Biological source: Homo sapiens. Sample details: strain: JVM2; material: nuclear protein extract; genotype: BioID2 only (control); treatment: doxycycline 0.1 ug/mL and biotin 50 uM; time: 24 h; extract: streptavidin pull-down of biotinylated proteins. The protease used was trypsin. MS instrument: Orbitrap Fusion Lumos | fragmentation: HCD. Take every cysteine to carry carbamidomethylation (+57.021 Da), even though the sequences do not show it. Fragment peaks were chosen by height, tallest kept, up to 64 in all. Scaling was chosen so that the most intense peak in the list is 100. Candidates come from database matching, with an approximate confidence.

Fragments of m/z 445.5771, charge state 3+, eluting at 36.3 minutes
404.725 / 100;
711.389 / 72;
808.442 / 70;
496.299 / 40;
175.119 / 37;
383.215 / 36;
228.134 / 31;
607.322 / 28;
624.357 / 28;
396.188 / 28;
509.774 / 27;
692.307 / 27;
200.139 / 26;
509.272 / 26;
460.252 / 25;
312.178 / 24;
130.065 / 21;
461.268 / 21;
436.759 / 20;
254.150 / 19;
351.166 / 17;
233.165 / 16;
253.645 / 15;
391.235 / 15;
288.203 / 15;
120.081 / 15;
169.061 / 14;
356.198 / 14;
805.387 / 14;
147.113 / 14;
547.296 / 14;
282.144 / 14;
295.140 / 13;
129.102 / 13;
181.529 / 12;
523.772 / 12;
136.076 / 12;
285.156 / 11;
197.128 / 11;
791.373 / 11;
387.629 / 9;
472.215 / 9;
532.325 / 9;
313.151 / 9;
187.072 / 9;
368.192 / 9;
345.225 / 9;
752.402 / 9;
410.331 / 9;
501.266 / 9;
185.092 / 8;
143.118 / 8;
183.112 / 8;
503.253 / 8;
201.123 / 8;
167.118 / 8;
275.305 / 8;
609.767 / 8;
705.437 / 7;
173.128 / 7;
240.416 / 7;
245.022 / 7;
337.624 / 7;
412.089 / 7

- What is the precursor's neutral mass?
  Taking the proton mass 1.00728 off the m/z and then multiplying by 3 gives 1333.709 Da.

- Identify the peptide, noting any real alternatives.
  EGLNLPSQLAHR
Confidence: very strong

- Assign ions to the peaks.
  175.119 y1+, 312.178 y2+, 383.215 y3+, 496.299 y4+, 624.357 y5+, 711.389 y6+, 356.198 y6++, 808.442 y7+, 404.725 y7++, 461.268 y8++, 187.072 b2+, 509.774 y9-NH3++, 169.061 b2-H2O+, 282.144 b3-H2O+, 396.188 b4-H2O+, 509.272 b5-H2O+, 185.092 internal PS, 200.139 internal LN-CO, 228.134 internal LN, 285.156 internal GLN, 295.140 internal PSQ-H2O, 313.151 internal PSQ

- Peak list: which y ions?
  y1, y2, y3, y4, y5, y6, y7 and y8.